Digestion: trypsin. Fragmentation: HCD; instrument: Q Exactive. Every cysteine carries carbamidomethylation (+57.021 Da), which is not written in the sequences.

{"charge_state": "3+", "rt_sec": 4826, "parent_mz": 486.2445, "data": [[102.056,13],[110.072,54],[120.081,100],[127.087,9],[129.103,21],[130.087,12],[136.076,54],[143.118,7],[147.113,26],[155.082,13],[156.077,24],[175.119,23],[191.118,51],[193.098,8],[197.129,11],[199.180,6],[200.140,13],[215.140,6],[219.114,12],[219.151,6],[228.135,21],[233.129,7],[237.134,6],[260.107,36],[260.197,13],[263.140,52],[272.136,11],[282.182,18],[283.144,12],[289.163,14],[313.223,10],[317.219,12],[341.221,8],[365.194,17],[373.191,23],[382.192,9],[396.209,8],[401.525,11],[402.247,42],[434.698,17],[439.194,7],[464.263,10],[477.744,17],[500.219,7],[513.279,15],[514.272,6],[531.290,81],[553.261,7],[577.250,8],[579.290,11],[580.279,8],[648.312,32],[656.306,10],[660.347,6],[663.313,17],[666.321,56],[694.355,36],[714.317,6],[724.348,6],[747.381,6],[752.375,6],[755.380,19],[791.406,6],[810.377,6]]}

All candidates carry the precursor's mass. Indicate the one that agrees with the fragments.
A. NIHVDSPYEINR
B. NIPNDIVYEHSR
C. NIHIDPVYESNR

A fits best. Per candidate, the matched b and y ions number 13 for A, 2 for B and 4 for C.

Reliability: 0.99
Peak assignments:
ion	m/z
E immonium	102.06
H immonium	110.07
Y immonium	136.08
y1	175.12
a2	200.14
b2	228.14
int HV	237.13
y2-NH3	272.14
y2	289.16
b3	365.19
b7²⁺	382.19
y6²⁺	396.21
y3	402.25
int HVDS	439.19
b4	464.26
y4-H2O	513.28
y4	531.29
b5	579.29
b6-H2O	648.31
b6	666.32
y5	694.36
y6	791.41